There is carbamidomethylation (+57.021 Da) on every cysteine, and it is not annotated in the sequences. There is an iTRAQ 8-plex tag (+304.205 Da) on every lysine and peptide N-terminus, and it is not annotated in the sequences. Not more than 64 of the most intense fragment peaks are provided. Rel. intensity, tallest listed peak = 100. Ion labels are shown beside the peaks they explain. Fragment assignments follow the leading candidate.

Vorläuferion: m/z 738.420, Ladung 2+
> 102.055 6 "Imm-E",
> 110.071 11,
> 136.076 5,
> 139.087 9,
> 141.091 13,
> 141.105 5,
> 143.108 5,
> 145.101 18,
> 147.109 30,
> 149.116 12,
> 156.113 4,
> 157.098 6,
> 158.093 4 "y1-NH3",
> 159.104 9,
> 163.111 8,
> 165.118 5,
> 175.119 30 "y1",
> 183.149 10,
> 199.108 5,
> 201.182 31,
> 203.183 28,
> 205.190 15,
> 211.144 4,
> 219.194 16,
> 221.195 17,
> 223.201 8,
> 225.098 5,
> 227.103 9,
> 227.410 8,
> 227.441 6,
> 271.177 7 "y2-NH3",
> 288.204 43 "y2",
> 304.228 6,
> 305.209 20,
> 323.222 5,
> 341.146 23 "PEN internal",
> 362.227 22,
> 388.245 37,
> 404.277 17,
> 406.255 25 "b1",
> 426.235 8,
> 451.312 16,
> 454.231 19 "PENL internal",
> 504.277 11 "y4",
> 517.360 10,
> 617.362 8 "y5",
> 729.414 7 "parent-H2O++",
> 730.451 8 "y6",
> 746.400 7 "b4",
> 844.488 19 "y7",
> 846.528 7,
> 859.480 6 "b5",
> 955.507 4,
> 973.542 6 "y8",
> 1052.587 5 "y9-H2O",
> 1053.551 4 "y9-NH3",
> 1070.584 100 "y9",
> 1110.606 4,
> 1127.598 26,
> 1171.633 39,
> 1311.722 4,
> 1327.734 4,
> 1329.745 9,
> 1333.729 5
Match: TPENLISEIR, probability 99%
Theoretical neutral mass: 1474.8298 Da
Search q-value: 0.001
Precursor neutral mass: 1474.825 Da

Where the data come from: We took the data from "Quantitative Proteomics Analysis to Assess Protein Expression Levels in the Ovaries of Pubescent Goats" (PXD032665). Sample from Capra hircus. Conditions of this sample: strain: Anhui white goat; material: ovary; itraq mix: prepubertal and pubertal ovaries. The protein sample was treated with trypsin for digestion. Spectra from Q Exactive HF.